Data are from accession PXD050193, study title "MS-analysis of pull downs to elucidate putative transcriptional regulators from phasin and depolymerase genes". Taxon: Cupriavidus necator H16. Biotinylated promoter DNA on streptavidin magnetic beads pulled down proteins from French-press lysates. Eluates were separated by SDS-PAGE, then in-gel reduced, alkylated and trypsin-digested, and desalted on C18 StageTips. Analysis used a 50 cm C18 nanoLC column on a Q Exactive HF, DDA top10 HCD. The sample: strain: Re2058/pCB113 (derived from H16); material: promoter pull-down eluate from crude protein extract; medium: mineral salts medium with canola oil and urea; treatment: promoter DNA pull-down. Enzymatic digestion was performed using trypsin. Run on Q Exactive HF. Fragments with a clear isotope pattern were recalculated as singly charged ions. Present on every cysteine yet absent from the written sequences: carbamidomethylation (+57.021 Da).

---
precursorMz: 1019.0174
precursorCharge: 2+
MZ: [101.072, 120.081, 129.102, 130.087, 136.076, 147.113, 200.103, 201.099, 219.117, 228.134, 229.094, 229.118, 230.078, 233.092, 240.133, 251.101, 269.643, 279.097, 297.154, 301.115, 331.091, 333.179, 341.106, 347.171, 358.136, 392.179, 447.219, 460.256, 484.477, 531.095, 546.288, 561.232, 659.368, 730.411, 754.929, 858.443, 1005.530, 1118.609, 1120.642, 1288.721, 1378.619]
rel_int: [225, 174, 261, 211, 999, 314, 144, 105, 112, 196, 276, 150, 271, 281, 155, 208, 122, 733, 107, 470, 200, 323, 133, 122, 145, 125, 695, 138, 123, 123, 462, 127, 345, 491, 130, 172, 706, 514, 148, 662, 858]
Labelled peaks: 136.076 = imm. Y | 279.097 = b2 | 1005.530 = y9 | 447.219 = y4 | 1288.721 = y12 | 1118.609 = y10 | 730.411 = y7 | 301.115 = internal-NEG | 546.288 = y5 | 659.368 = y6 | 333.179 = y3 | 147.113 = y1 | 229.094 = internal-NN | 129.102 = y1-H2O | 101.072 = imm. Q | 130.087 = y1-NH3 | 251.101 = a2 | 228.134 = internal-IN | 120.081 = imm. F | 229.118 = internal-DI | 358.136 = internal-NNE | 200.103 = internal-QA | 460.256 = internal-LFQA | 392.179 = b3 | 347.171 = internal-FQA | 201.099 = internal-NN-CO
Peptide matches:
1. YDINNEGLLFQALVNGEK	almost certain, 99%
Formula: C91H141N23O30
Calculated mass: 2036.0215 Da
Error: -0.6 ppm
Intensity explained: 75%
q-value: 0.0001
From protein: DUF1488 domain-containing protein (H16_A1365, Q0KBX0)
Position in protein: 11-28
Neutral mass: 2036.020 Da
Order not fixed by the main ion series: Y1-D2, N4-E6, G7-L8, F10-Q11, G16-E17